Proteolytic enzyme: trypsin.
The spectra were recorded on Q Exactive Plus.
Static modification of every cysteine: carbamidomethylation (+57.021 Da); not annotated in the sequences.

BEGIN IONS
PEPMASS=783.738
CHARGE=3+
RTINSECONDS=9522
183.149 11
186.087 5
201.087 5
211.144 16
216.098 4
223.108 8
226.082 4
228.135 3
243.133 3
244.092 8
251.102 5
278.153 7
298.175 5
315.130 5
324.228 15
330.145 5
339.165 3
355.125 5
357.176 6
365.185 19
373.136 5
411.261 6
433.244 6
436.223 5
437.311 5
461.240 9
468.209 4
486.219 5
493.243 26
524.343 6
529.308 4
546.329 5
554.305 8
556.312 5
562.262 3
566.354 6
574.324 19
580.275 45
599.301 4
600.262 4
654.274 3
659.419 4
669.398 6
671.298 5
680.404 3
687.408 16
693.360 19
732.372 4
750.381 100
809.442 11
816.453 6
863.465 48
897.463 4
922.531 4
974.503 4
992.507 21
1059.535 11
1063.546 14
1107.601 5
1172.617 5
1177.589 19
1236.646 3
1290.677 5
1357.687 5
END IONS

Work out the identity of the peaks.
278.153: y2, 365.185: y3, 436.223: y4, 493.243: y5, 580.275: y6, 693.360: y7, 750.381: y8, 863.465: y9, 992.507: y10, 1063.546: y11, 1177.589: y12, 1290.677: y13, 251.102: b2, 461.240: b4, 574.324: b5, 687.408: b6, 816.453: b7, 1059.535: b9, 1172.617: b10, 1357.687: b12, 562.262: y6-H2O, 732.372: y8-H2O, 974.503: y10-H2O, 330.145: b3-H2O, 556.312: b5-H2O, 669.398: b6-H2O, 223.108: a2, 433.244: a4, 546.329: a5, 183.149: int(PL-CO), 186.087: int(NA), 201.087: int(AE), 211.144: int(PL), 216.098: int(SGA), 226.082: int(EN-H2O), 228.135: int(LN), 243.133: int(LE), 244.092: int(EN), 298.175: int(SPL), 315.130: int(NAE), 324.228: int(PLL), 339.165: int(LEN-H2O), 355.125: int(ENE-H2O), 357.176: int(LEN), 373.136: int(ENE), 411.261: int(SPLL), 437.311: int(PLLL), 486.219: int(LENE), 566.354: int(PLLLE)

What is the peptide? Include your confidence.
- YSPLLLENELNAELGLSGASMK: 99%

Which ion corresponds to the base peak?
The peak at m/z 750.381 is assigned to y8, which represents the last 8 residues (GLSGASMK), charge 1+.

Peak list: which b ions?
b2, b4, b5, b6, b7, b9, b10 and b12.